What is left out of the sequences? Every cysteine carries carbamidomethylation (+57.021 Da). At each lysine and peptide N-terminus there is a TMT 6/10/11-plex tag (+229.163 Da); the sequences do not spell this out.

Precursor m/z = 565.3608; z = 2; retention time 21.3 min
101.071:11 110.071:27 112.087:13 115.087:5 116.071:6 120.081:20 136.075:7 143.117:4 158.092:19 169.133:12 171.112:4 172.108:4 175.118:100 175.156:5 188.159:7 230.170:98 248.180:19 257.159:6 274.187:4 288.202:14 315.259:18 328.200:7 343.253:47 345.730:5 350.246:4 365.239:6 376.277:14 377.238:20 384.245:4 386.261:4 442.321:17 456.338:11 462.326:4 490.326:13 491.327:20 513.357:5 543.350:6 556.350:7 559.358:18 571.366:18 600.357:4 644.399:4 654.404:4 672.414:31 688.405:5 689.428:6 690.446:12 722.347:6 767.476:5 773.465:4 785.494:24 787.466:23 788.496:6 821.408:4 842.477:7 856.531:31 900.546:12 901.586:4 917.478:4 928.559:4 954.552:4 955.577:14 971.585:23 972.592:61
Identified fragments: y1 +R at 175.118, y2 +V at 274.187, y5 +TLA at 559.358, y6 +E at 688.405, y7 +V at 787.466, b1 +L at 343.253, b2 +V at 442.321, b3 +E at 571.366, b4 +T at 672.414, b5 +L at 785.494, b6 +A at 856.531, y1-17 at 158.092, y2-17 at 257.159, y3-17 at 328.200, b4-18 at 654.404, b5-18 at 767.476, a1 at 315.259, p-18^2+ at 556.350, internal-AV-28 at 143.117, internal-AV at 171.112, R-17 immonium at 112.087, tag ion at 230.170
Match: LVETLAVR
Estimated confidence: confident, 99%
PTMs: only the fixed ones; Elemental formula: C48[13C]4H93N12[15N]O14; Monoisotopic mass: 1128.7069 Da; Bond coverage: 7 of 7; Protein: DNA replication and repair protein RecF (recF, A0A3T1CKC4); Protein positions: 200-207; Observed mass: 1128.707 Da

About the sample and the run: Organism(s): Qipengyuania flava. The study asks how the cold-seep bacterium Erythrobacter flavus 21-3, which lacks the Sox complex, oxidises thiosulfate and makes zero-valent sulfur. TMT proteomics compared cells grown in 2216E medium with or without 40 mM thiosulfate, harvested at 18 h and 36 h, in three biological replicates. Candidate genes were then tested with knockout mutants. Sample details: strain: 21-3; genome: CP032228; material: cells; genotype: wild type; medium: 2216E marine broth in artificial seawater. Digestion of the proteins employed trypsin. MS/MS on Q Exactive Plus, fragmentation by HCD.